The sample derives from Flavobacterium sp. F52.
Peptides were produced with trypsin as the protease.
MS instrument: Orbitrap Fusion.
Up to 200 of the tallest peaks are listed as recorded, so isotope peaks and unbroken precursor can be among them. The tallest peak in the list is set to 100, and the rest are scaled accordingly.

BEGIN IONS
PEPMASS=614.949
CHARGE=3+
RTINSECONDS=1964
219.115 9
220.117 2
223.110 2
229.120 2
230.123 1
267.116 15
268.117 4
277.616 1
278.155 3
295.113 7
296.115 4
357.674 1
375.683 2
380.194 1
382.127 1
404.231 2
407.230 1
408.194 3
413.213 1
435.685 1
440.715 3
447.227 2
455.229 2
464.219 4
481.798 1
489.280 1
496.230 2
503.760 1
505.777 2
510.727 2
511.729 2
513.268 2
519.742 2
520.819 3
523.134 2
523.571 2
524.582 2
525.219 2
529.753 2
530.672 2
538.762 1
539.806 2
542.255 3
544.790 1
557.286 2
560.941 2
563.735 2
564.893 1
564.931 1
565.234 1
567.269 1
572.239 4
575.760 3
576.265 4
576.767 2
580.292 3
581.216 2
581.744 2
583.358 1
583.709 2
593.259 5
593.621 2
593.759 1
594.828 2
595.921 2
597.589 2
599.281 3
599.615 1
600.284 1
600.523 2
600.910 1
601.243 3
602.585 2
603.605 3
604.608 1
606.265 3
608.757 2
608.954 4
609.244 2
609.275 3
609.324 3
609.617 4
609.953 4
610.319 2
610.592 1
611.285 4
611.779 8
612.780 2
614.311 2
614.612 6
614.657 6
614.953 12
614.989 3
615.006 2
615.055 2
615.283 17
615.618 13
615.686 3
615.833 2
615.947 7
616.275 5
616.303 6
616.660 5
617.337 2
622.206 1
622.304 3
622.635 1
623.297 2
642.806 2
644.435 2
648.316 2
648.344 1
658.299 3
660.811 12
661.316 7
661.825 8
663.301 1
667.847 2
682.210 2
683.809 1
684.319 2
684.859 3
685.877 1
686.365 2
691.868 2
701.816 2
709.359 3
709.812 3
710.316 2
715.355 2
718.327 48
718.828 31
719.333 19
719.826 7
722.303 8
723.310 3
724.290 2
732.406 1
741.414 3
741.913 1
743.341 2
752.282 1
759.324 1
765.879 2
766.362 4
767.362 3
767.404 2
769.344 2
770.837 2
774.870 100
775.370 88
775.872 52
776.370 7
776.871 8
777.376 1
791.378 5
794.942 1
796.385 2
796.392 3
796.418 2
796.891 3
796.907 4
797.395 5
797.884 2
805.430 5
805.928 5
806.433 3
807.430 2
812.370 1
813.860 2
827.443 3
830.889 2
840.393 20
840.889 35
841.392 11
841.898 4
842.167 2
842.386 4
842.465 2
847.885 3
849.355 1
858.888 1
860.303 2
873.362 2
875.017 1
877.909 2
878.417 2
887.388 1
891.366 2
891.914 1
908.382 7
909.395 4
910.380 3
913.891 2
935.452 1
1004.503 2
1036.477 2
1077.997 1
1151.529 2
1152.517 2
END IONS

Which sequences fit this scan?
YMIDVANKWEEGEMK
Confidence in the match: 99%
Other contenders: none in contention

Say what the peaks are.
internal ID: 229.120
a2: 267.116
a2 M+1: 268.117
y2: 278.155
b2: 295.113
a3: 380.194
b3: 408.194
y4: 464.219
y9(2+): 575.760
y5: 593.259
precursor-H2O(3+): 608.954
precursor-NH3(3+): 609.275
y10(2+): 611.285
precursor(3+): 614.953
y11(2+): 660.811
y11(2+) M+1: 661.316
b12-H2O(2+): 709.812
b12-H2O(2+) M+1: 710.316
y12(2+): 718.327
y12(2+) M+1: 718.828
y12(2+) M+2: 719.333
y6: 722.303
y6 M+1: 723.310
y13-H2O(2+): 765.879
y13-NH3(2+): 766.362
y13(2+): 774.870
y13(2+) M+1: 775.370
y13(2+) M+2: 775.872
y13(2+) M+3: 776.370
y14(2+): 840.393
y14(2+) M+1: 840.889
y14(2+) M+2: 841.392
y14(2+) M+3: 841.898
y7-NH3: 891.366
y7: 908.382
b8: 935.452
y8: 1036.477